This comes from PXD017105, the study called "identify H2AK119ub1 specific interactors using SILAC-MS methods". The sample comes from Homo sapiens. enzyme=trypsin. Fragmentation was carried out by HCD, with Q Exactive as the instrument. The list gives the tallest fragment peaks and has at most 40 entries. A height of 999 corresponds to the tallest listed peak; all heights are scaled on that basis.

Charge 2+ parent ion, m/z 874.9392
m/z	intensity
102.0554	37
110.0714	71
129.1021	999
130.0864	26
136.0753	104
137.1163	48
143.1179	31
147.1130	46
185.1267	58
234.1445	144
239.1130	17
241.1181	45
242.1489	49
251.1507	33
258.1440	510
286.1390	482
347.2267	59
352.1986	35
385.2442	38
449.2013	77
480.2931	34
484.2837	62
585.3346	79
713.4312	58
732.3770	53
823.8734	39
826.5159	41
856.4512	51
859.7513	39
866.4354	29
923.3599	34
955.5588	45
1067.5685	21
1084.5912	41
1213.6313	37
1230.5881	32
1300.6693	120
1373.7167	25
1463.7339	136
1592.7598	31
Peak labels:
* 102.0554 = immonium E
* 110.0714 = immonium H
* 129.1021 = a1
* 130.0864 = y1-NH3
* 136.0753 = immonium Y
* 147.1130 = y1
* 234.1445 = y2
* 239.1130 = internal-TH
* 251.1507 = internal-HI
* 258.1440 = a2
* 286.1390 = b2
* 347.2267 = y3
* 352.1986 = internal-THI
* 449.2013 = b3
* 480.2931 = internal-LKTH
* 484.2837 = y4
* 585.3346 = y5
* 713.4312 = y6
* 732.3770 = y12++
* 826.5159 = y7
* 866.4354 = precursor-NH3++
* 923.3599 = b7
* 955.5588 = y8
* 1067.5685 = y9-NH3
* 1084.5912 = y9
* 1213.6313 = y10
* 1300.6693 = y11
* 1463.7339 = y12
* 1592.7598 = y13
Top candidate: (cam)-VEYSEEELKTHISK, 60%; or VE(cam)YSEEELKTHISK, 25%; or something unlisted, 15%
The doubt is over which residue is modified.
Source protein: X-ray repair cross-complementing protein 6 (XRCC6, P12956)
Organism: Homo sapiens